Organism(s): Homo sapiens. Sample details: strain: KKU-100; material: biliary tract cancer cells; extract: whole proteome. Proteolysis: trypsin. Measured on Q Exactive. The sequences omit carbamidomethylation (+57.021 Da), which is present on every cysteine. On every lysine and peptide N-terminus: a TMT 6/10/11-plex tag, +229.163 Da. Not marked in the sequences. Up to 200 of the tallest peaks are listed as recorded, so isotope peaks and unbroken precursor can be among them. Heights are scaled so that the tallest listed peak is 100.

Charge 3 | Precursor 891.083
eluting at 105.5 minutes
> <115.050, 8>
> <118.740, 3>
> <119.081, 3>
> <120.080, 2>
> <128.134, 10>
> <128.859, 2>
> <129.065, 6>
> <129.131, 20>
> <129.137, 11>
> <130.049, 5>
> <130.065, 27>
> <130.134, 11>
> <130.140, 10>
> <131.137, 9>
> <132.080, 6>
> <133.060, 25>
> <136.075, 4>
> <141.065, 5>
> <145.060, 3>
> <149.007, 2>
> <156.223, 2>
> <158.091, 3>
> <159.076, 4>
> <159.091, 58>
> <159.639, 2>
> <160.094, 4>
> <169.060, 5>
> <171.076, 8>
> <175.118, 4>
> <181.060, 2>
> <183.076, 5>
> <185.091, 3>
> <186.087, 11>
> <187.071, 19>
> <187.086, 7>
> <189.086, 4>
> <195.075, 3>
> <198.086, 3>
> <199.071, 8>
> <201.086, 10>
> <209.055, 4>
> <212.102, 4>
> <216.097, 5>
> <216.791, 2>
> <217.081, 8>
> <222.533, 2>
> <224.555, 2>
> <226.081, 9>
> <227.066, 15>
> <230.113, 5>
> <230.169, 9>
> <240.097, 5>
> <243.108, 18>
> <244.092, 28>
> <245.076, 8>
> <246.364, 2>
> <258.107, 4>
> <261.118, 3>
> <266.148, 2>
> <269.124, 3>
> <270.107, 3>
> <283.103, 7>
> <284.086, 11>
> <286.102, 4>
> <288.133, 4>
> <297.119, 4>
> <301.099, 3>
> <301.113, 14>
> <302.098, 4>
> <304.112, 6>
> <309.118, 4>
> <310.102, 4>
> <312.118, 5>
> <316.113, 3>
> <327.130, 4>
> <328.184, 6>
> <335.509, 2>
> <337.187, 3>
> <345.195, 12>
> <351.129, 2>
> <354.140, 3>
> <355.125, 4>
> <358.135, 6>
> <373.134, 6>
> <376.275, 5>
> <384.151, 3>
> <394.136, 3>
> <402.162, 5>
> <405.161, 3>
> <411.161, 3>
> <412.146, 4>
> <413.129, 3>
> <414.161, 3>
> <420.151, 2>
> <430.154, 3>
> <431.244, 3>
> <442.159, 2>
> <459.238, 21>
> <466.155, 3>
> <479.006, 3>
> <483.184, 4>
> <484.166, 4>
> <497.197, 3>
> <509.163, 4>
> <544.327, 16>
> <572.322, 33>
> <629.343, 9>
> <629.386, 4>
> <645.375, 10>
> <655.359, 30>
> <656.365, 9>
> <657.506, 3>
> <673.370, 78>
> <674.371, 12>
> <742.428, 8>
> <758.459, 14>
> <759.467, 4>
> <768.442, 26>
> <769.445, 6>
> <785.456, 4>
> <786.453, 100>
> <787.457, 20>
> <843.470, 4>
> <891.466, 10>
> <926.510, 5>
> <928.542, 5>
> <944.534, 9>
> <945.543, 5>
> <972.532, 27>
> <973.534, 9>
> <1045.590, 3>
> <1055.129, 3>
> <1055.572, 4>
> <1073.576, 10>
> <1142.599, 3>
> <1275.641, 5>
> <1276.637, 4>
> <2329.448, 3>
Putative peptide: DNLTLWTADNAGEEGGEAPQEPQ, probability 85%
Elemental formula: C110[13C]4H172N29[15N]O44; Explained intensity: 66%; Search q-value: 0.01; From protein: 14-3-3 protein sigma (SFN, P31947); Protein positions: 225-247; Organism: Homo sapiens; Cleavage: one end was not made by the enzyme
Peak assignments: 345.195 b1, 459.238 b2, 572.322 b3, 673.370 b4, 786.453 b5, 972.532 b6, 1073.576 b7, 129.065 y1-H2O, 655.359 b4-H2O, 768.442 b5-H2O, 1055.572 b7-H2O, 431.244 a2, 544.327 a3, 645.375 a4, 758.459 a5, 944.534 a6, 1045.590 a7, 115.050 int GG, 158.091 int NA-CO, 159.076 int AD-CO, 183.076 int EA-H2O, 186.087 int NA, 187.071 int AD, 201.086 int EA, 226.081 int EGG-H2O, 230.113 int QE-CO, 240.097 int QE-H2O, 243.108 int NAG, 244.092 int EGG, 258.107 int QE, 288.133 int WT, 301.113 int ADN, 316.113 int GEE, 358.135 int DNAG, 373.134 int GEEG, 402.162 int TADN, 159.091 Imm-W, 230.169 intact tag, 128.134 reporter ion, 129.131 reporter ion, 129.137 reporter ion, 130.134 reporter ion, 130.140 reporter ion, 131.137 reporter ion, 160.094 Imm-W M+1, 656.365 b4-H2O M+1, 674.371 b4 M+1, 759.467 a5 M+1, 769.445 b5-H2O M+1, 787.457 b5 M+1, 945.543 a6 M+1, 973.534 b6 M+1